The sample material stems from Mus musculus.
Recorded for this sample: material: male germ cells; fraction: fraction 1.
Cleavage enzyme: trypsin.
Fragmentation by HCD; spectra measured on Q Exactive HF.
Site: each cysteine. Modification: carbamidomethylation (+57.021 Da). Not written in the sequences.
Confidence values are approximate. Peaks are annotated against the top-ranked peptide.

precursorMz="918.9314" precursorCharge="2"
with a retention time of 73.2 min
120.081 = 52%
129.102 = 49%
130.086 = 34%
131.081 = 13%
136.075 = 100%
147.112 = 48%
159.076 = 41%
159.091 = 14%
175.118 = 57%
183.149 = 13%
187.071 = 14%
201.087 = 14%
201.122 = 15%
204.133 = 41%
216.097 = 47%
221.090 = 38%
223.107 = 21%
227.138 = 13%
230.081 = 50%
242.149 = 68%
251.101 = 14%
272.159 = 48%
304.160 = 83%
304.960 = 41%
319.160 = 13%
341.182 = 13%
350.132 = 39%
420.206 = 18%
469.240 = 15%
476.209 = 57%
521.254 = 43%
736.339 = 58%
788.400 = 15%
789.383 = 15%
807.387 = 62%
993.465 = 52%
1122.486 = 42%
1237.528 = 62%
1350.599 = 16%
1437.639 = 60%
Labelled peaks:
147.112,y1
204.133,y2
319.160,y3
420.206,y4
521.254,y5
736.339,y7
807.387,y8
993.465,y9
1122.486,y10
1237.528,y11
1350.599,y12
1437.639,y13
159.076,b2
272.159,b3
129.102,y1-H2O
130.086,y1-NH3
469.240,b5-H2O
131.081,a2
201.122,internal SI
216.097,internal QS
242.149,internal LQ
159.091,immonium W
Interpretation: SALQSIN[Deamidated]EWASQTTDGK, probability 0.99
Elemental formula: C77H121N21O31
Error: -3.0 ppm
Explained intensity: 57%
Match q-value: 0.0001
Protein's organism: Mus musculus